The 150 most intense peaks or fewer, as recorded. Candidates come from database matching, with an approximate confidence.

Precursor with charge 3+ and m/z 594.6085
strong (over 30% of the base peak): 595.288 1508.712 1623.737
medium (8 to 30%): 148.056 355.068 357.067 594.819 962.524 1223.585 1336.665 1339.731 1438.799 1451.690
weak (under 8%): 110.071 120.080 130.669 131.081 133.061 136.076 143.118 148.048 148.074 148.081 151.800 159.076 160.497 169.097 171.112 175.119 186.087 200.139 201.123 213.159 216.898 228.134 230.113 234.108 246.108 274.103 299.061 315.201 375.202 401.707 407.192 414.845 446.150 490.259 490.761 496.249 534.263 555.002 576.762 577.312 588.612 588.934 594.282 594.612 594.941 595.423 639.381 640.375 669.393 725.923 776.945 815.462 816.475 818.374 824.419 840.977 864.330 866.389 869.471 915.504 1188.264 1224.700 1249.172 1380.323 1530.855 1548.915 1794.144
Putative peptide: (cam)-TDGDIEDDRLAAMFR
Assignment confidence: 75%
Alternatives: TD(cam)GDIEDDRLAAMFR (prob. 10%); something unlisted (prob. 15%)
Localization is not certain.
Observed mass: 1780.804 Da
Explained peaks (best match): 175.119 = y1; 490.259 = y8^2+; 1223.585 = y10; 1336.665 = y11; 1451.690 = y12; 1508.712 = y13; 1623.737 = y14; 159.076 = b1; 274.103 = b2; 446.150 = b4; 131.081 = a1; 246.108 = a2; 588.934 = prec-NH3^3+; 594.612 = prec^3+; 120.080 = imm F; 594.941 = prec^3+ isotope

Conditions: Taxon: Mus musculus. Short-term expanded CD4+ T cells were lysed in n-dodecyl-β-maltoside buffer. Affinity purification was on Strep-Tactin beads with D-biotin elution, then tryptic digestion. Analysis was on an Orbitrap Fusion Lumos using DDA HCD for the spectral library and SWATH-MS for quantification. Protease used: trypsin. The mass spectrometer used for acquisition was Orbitrap Fusion Lumos. Multiply charged fragments may be listed at their singly charged m/z, since the data were charge-deconvoluted.